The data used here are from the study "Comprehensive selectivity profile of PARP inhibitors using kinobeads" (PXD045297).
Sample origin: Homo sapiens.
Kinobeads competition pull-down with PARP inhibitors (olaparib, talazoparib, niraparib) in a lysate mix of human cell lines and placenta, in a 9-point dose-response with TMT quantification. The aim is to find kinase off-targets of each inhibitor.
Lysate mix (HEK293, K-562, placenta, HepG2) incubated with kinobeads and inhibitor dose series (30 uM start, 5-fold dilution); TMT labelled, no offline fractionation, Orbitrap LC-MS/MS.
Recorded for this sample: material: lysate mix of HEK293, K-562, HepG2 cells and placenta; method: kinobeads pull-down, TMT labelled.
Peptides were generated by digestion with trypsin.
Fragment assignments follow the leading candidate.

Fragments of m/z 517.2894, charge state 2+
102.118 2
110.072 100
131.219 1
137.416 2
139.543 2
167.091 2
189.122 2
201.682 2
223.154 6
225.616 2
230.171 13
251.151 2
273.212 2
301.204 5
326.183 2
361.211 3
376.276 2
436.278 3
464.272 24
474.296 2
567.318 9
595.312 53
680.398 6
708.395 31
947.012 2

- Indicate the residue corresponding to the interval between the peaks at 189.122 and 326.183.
  For a gap of 137.061, the match is histidine (H), with residue mass 137.059.

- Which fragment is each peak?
  189.122: y2
326.183: y3
301.204: b1
464.272: b2
595.312: b3
708.395: b4
273.212: a1
436.278: a2
567.318: a3
680.398: a4
223.154: internal LH-CO
251.151: internal LH
110.072: imm(H)
230.171: cleaved tag

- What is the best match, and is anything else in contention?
  (+229.16)-AYMLHIG - 95%

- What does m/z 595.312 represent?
  The ion b3 accounts for m/z 595.312: the first 3 residues (AYM), charge 1+.